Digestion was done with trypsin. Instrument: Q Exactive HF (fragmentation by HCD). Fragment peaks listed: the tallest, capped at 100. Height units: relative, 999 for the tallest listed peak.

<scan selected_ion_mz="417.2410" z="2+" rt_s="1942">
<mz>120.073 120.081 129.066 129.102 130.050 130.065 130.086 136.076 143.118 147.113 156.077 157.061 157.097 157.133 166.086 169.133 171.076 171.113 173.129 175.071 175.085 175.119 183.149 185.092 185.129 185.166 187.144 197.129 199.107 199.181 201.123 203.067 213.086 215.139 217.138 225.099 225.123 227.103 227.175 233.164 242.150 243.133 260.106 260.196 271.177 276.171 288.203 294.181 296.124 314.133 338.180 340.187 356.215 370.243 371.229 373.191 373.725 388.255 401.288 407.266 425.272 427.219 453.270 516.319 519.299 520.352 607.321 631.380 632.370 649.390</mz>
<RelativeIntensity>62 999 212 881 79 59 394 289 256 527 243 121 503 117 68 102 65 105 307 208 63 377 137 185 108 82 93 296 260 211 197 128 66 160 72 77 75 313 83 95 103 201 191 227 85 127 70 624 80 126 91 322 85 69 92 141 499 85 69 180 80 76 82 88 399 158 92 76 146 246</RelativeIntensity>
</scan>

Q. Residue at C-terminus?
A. Lysine [K].

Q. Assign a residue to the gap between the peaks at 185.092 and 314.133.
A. The spacing comes out at 129.041. That corresponds to glutamate (E), residue mass 129.043.

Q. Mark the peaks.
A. F immonium = 120.081, y1-H2O+ = 129.102, y1-NH3+ = 130.086, y1+ = 147.113, a2+ = 157.097, b2+ = 185.092, y2-H2O+ = 276.171, y2+ = 294.181, b3-H2O+ = 296.124, b3+ = 314.133, PEL internal = 340.187, ELI internal = 356.215, y6++ = 373.725, y3+ = 407.266, b4+ = 427.219, PELI internal = 453.270, y4+ = 520.352, y5-H2O+ = 631.380, y5-NH3+ = 632.370, y5+ = 649.390

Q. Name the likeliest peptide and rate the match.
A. SPELIFK (prob. 99%)

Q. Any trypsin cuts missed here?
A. Count: 0.